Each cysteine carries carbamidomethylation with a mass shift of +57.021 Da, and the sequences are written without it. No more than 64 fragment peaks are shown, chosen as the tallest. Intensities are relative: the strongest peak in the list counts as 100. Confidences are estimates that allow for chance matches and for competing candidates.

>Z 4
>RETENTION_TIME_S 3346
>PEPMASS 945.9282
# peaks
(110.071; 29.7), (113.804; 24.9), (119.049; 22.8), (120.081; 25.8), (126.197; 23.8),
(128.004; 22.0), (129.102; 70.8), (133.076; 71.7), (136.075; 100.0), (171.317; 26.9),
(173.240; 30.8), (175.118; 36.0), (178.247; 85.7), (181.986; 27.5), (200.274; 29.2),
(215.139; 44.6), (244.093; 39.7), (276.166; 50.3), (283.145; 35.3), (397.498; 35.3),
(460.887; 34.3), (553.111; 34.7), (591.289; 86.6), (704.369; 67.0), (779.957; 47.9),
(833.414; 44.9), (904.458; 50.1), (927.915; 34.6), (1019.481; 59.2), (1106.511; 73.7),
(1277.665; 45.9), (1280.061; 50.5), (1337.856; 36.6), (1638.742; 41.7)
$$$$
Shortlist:
1) YFDKNFMADQSNEDIWHAIYSVSDAEIWETR	good, 90%
PTMs: none
Molecular formula: C170H238N42O55S
Calculated monoisotopic mass: 3779.6838 Da
Error: -0.0 ppm
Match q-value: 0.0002
Annotation:
mz,ion
175.118,y1
276.166,y2
591.289,y4
704.369,y5
833.414,y6
904.458,y7
1019.481,y8
1106.511,y9
1280.061,b21-NH3++
283.145,a2
244.093,DQ internal
110.071,Imm-H
120.081,Imm-F
136.075,Imm-Y

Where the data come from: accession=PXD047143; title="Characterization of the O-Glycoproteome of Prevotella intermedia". Sample source (organism): Prevotella intermedia ATCC 25611 = DSM 20706. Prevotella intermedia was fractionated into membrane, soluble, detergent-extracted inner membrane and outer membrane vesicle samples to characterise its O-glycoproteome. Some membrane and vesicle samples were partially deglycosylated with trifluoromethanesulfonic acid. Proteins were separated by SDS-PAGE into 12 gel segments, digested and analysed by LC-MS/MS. Digestion enzyme: trypsin. The mass spectrometer was Orbitrap Fusion Lumos.